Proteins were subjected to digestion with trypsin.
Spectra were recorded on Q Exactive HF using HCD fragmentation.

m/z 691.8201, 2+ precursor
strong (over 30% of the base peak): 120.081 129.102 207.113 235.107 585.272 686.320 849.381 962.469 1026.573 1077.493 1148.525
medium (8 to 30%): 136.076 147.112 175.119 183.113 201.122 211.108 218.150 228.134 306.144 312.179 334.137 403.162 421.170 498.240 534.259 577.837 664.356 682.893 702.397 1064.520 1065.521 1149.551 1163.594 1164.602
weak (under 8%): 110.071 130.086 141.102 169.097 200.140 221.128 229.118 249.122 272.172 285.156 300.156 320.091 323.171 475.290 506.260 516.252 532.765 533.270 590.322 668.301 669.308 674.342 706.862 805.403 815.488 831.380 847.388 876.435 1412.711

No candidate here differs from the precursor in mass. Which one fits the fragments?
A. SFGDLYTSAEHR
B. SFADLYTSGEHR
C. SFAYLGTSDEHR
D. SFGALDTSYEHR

Select B (SFADLYTSGEHR).

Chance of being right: 99%
Matched peaks: 207.113 (a2) | 849.381 (y7) | 686.320 (y6) | 235.107 (b2) | 120.081 (imm(F)) | 585.272 (y5) | 1148.525 (y10) | 962.469 (y8) | 1077.493 (y9) | 421.170 (b4) | 175.119 (y1) | 312.179 (y2) | 306.144 (b3) | 201.122 (internal DL-28) | 498.240 (y4) | 136.076 (imm(Y)) | 334.137 (internal FAD) | 534.259 (b5) | 403.162 (b4-18) | 110.071 (imm(H)) | 506.260 (a5) | 300.156 (internal ADL) | 229.118 (internal DL) | 831.380 (y7-18)